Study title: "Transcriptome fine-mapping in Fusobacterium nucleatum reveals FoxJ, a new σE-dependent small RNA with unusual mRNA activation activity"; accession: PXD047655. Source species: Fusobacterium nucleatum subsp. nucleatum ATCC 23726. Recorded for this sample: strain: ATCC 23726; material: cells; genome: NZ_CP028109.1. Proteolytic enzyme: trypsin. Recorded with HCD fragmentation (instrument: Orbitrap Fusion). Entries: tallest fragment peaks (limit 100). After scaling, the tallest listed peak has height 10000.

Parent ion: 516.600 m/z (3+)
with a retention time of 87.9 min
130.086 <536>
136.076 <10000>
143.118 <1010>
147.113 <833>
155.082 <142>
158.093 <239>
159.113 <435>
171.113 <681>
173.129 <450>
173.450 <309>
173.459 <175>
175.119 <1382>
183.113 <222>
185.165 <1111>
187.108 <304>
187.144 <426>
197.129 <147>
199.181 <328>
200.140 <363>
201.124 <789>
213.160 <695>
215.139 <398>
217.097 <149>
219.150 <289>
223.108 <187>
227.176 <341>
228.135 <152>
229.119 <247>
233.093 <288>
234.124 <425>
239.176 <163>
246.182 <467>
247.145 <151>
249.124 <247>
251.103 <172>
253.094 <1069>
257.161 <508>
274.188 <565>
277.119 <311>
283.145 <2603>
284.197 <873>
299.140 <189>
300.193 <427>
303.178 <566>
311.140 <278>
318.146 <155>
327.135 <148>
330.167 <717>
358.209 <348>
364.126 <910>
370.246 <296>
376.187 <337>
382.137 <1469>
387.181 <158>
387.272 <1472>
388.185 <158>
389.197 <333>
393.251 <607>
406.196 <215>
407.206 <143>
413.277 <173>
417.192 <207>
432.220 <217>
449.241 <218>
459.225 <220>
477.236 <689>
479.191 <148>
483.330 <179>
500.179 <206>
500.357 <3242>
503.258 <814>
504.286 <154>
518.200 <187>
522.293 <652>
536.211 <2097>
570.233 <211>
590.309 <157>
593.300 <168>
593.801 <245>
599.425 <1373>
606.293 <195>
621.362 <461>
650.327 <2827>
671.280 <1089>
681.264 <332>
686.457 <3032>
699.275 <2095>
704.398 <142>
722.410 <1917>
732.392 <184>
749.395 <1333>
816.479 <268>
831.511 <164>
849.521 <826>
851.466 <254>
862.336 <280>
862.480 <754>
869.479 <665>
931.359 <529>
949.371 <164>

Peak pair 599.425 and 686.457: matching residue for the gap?
That is a gap of 87.032, so it matches serine (S) (residue mass 87.032).

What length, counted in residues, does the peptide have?
Residues: 13.

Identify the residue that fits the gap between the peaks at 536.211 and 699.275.
The separation is 163.064, consistent with tyrosine (Y) at residue mass 163.063.

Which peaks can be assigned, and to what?
* 136.076 = Y immonium
* 155.082 = int. PG
* 158.093 = y1-17
* 159.113 = int. SV-28
* 175.119 = y1
* 185.165 = int. VL-28
* 187.108 = int. SV
* 199.181 = int. LL-28
* 213.160 = int. VL
* 223.108 = int. YS-28
* 227.176 = int. LL
* 233.093 = int. YS-18
* 251.103 = int. YS
* 253.094 = b2
* 257.161 = y2-17
* 274.188 = y2
* 299.140 = int. YY-28
* 300.193 = int. SVL
* 318.146 = int. PGY
* 327.135 = int. YY
* 364.126 = b3-18
* 370.246 = y3-17
* 382.137 = b3
* 387.272 = y3
* 413.277 = int. SVLL
* 479.191 = b4
* 483.330 = y4-17
* 500.357 = y4
* 518.200 = b5-18
* 536.211 = b5
* 599.425 = y5
* 671.280 = a6
* 681.264 = b6-18
* 686.457 = y6
* 699.275 = b6
* 831.511 = y7-18
* 849.521 = y7
* 862.336 = b7
* 931.359 = b8-18
* 949.371 = b8

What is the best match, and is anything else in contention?
- HDEPGYYSVLLVR 0.99
Probable co-eluting peptide: GILVFAEQR (2+, m/z 516.80): b2 171.113, b3 284.197, y2 303.178, y3 432.220, y4 503.258, y5 650.327, y6 749.395, y7 862.480